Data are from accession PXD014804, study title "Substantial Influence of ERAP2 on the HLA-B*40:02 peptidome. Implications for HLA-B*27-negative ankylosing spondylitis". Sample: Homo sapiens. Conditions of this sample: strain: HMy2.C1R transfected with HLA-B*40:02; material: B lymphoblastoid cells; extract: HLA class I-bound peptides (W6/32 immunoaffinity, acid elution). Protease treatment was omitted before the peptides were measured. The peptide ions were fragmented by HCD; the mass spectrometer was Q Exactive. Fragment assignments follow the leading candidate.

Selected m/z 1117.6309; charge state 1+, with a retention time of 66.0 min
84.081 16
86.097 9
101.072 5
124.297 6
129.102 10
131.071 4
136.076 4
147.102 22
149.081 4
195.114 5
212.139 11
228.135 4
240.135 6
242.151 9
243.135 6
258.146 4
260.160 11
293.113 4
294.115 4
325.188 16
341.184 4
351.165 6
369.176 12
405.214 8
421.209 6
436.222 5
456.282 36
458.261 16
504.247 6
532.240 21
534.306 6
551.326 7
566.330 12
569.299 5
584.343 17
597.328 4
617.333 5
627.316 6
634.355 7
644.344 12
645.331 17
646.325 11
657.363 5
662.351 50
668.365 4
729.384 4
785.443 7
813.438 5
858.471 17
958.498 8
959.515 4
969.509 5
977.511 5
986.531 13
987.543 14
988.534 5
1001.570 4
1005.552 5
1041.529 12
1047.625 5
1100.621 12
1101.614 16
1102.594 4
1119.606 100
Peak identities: 260.160 y2 | 456.282 y4 | 584.343 y5 | 258.146 b2 | 421.209 b3 | 662.351 b5 | 858.471 b7 | 986.531 b8 | 242.151 y2-H2O | 644.344 b5-H2O | 645.331 b5-NH3 | 969.509 b8-NH3 | 634.355 a5 | 325.188 QPV internal | 405.214 YIQ internal | 84.081 K-NH3 immonium | 86.097 L/I immonium | 101.072 Q immonium | 136.076 Y immonium
Suggested sequence: KEYIQPVQL, almost certain, 99%
PTMs: none; Theoretical neutral mass: 1116.6179 Da; Explained intensity: 38%; Backbone bonds with an ion: 6 of 8; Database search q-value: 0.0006; Precursor neutral mass: 1116.624 Da; Order not fixed by the main ion series: K1-E2, P6-V7